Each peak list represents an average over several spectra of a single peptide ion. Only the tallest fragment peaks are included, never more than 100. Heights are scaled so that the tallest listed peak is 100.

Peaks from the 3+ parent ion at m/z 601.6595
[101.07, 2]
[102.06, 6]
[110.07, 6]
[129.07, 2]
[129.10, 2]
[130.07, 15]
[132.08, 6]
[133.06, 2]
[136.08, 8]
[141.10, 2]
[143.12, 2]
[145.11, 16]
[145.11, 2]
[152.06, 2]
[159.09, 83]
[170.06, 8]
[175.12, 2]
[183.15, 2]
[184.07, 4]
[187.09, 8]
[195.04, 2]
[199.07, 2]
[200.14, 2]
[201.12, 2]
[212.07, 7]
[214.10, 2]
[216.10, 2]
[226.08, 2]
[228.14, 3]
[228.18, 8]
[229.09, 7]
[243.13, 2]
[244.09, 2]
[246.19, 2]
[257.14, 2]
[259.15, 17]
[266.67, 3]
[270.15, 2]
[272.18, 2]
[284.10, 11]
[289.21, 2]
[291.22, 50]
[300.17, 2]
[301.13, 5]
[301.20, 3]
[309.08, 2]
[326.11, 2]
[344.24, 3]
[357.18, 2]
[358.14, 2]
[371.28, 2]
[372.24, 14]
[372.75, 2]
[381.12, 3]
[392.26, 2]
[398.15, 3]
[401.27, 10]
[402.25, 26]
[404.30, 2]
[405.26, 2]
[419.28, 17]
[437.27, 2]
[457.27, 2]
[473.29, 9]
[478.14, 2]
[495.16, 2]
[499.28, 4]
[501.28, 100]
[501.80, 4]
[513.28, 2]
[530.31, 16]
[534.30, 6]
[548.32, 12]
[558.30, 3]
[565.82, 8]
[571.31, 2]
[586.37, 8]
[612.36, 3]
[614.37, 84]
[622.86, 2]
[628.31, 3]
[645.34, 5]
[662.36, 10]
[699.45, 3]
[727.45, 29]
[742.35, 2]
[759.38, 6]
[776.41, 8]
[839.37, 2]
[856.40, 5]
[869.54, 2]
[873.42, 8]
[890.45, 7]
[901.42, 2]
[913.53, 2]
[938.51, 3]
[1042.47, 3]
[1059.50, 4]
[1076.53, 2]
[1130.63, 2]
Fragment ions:
m/z 101.07: imm Q
m/z 102.06: imm E
m/z 145.11: tag ion
m/z 159.09: imm W
m/z 216.10: NE-28 internal
m/z 226.08: NE-18 internal
m/z 229.09: NN internal
m/z 243.13: LE internal
m/z 244.09: NE internal
m/z 259.15: b1
m/z 272.18: IW-28 internal
m/z 291.22: y1
m/z 300.17: IW internal
m/z 301.13: WN internal
m/z 344.24: a2
m/z 358.14: NNE internal
m/z 372.24: b2
m/z 401.27: y2-18
m/z 402.25: y2-17
m/z 419.28: y2
m/z 473.29: a3
m/z 501.28: b3
m/z 530.31: y3-18
m/z 548.32: y3
m/z 586.37: a4
m/z 614.37: b4
m/z 645.34: y4-17
m/z 662.36: y4
m/z 699.45: a5
m/z 727.45: b5
m/z 759.38: y5-17
m/z 776.41: y5
m/z 873.42: y6-17
m/z 890.45: y6
m/z 913.53: b6
m/z 1059.50: y7-17
m/z 1076.53: y7
Top hit: [iTRAQ4plex]-NLEIIWNNNEQK[iTRAQ4plex] - near certain
Elemental formula: C74[13C]6H127N21[15N]2O24; Explained intensity: 73%; Backbone bonds with an ion: 11 of 11; Order taken from the database: none

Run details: Sample origin: Plasmodium falciparum. The spectra were recorded with HCD fragmentation.